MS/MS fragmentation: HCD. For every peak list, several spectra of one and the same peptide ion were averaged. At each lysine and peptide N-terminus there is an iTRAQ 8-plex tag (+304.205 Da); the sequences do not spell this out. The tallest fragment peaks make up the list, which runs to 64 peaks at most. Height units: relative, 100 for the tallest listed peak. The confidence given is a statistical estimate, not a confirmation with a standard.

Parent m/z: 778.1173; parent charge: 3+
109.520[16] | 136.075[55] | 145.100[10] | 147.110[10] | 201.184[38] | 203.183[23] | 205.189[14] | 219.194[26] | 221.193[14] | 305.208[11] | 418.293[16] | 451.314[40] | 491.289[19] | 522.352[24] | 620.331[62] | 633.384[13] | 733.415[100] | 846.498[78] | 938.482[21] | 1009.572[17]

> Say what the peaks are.
733.415 b3+
846.498 b4+
620.331 b2+
136.075 imm. Y
451.314 y1+
522.352 y2+
491.289 b1+
633.384 y3-NH3+
305.208 cleaved tag

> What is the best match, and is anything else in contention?
1) WELIYTTSASILQAK [99%]

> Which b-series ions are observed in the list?
b1, b2, b3 and b4.